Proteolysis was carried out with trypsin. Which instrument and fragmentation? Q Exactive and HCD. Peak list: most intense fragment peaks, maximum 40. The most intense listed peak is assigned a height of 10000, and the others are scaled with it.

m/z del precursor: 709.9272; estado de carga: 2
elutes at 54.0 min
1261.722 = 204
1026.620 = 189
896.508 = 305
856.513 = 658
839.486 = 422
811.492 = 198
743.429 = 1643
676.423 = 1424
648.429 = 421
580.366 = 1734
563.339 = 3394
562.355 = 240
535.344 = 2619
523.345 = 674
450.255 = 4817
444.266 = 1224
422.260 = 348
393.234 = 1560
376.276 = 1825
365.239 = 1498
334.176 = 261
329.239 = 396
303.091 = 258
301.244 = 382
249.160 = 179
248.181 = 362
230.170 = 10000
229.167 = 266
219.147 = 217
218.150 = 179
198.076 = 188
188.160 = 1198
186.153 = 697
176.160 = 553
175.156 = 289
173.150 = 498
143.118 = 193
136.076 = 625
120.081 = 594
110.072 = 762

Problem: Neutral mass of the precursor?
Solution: Mass (neutral) 1417.840 Da, computed as (m/z − 1.00728) × 2.

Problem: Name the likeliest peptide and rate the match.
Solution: (tmt)-YGIIYGFK(tmt) (confident, 99%)

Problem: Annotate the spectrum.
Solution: 376.28 y(1); 523.35 y(2); 580.37 y(3); 743.43 y(4); 856.51 y(5); 1026.62 y(7); 393.23 b(1); 450.26 b(2); 563.34 b(3); 676.42 b(4); 839.49 b(5); 896.51 b(6); 562.36 y(3)-18; 365.24 a(1); 422.26 a(2); 535.34 a(3); 648.43 a(4); 811.49 a(5); 334.18 internal-IYG; 120.08 immonium F; 136.08 immonium Y; 230.17 tag ion

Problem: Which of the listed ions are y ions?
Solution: y1, y2, y3, y4, y5 and y7.